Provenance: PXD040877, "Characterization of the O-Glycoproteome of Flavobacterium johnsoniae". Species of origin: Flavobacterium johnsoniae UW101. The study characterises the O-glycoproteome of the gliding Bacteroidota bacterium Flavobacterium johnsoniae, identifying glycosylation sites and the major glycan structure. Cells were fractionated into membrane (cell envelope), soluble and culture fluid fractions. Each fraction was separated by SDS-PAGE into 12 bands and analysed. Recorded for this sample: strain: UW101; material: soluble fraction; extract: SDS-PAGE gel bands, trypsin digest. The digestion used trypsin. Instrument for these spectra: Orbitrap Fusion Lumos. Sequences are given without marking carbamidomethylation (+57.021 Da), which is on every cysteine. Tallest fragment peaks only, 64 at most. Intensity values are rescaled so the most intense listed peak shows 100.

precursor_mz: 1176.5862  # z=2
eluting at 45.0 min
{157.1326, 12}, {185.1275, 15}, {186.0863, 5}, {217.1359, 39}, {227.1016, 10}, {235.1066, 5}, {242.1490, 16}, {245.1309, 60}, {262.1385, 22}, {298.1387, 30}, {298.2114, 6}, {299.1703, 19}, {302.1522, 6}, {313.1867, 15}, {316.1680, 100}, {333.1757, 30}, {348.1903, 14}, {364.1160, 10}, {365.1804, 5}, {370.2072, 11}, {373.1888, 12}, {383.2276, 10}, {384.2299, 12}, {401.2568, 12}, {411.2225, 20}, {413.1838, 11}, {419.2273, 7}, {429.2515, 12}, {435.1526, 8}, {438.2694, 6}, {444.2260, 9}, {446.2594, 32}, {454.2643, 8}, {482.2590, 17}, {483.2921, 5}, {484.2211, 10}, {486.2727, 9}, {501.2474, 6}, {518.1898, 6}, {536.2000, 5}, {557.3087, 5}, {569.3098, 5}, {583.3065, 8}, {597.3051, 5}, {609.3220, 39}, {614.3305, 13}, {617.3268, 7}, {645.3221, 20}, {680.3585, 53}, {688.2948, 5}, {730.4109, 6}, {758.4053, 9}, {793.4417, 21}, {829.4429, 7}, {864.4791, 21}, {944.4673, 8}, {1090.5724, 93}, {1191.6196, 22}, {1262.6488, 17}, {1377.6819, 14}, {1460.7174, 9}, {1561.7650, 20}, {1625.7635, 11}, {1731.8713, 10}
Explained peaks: 262.1385 [y2], 333.1757 [y3], 446.2594 [y4], 609.3220 [y5], 680.3585 [y6], 793.4417 [y7], 864.4791 [y8], 1090.5724 [y10], 1191.6196 [y11], 1262.6488 [y12], 1377.6819 [y13], 1625.7635 [y15], 245.1309 [b2], 316.1680 [b3], 429.2515 [b4], 557.3087 [b5], 614.3305 [b6], 1460.7174 [y14-CH4SO], 1561.7650 [y15-CH4SO], 1731.8713 [y17-CH4SO], 597.3051 [b6-NH3], 217.1359 [a2], 401.2568 [a4], 157.1326 [int LA-CO], 185.1275 [int LA], 186.0863 [int QG], 227.1016 [int PE], 235.1066 [int AY], 242.1490 [int LQ], 298.1387 [int PEA], 298.2114 [int LAL], 299.1703 [int LQG], 313.1867 [int ALQ], 348.1903 [int IAY], 364.1160 [int TM[+15.9949]D], 370.2072 [int ALQG], 411.2225 [int PEAI], 419.2273 [int AIAY], 435.1526 [int TM[+15.9949]DA], 482.2590 [int PEAIA], 645.3221 [int PEAIAY]
Interpretation: MLALQGITM[+15.9949]DATPEAIAYLADK
Confidence: 99%
Alternative assignments: none in contention
PTMs: oxidation on M9 | Theoretical neutral mass: 2351.1753 Da | Error: -7.4 ppm | Explained intensity: 84% | Bonds covered: 17 of 21 | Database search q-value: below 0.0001 | Source protein: Chaperone protein ClpB (clpB, A5FED1) | Organism: Flavobacterium johnsoniae | Measured neutral mass: 2351.158 Da | Residues the ladder does not order: M1-L2, T8-M9, P13-E14, D21-K22